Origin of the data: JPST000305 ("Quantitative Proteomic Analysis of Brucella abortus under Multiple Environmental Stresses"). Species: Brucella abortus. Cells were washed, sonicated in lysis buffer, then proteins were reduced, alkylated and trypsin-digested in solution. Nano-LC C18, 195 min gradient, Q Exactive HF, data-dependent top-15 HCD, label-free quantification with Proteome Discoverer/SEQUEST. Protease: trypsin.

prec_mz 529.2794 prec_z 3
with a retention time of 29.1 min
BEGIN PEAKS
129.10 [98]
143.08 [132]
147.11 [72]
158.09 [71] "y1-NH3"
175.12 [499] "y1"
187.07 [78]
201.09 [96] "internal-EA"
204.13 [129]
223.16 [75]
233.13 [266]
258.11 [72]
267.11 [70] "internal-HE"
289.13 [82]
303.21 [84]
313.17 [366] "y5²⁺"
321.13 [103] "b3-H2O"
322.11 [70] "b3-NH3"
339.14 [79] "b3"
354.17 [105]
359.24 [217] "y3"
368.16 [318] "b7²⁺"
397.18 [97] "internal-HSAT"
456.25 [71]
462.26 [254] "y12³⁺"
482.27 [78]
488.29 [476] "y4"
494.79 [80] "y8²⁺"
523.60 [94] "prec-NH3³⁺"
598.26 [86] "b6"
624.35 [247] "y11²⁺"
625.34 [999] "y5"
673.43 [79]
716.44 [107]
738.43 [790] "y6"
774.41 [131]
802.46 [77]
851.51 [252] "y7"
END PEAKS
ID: SNHSATHLLHEALR
Match confidence: 99%
Also possible: none in contention
Mods: none
Formula: C67H108N24O21
Error: +2.7 ppm
Share of listed intensity explained: 75%
Cleavages seen: 9 of 13
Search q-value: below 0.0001
From protein: Alanine--tRNA ligase (alaS, Q57CU0)
Location: 562-575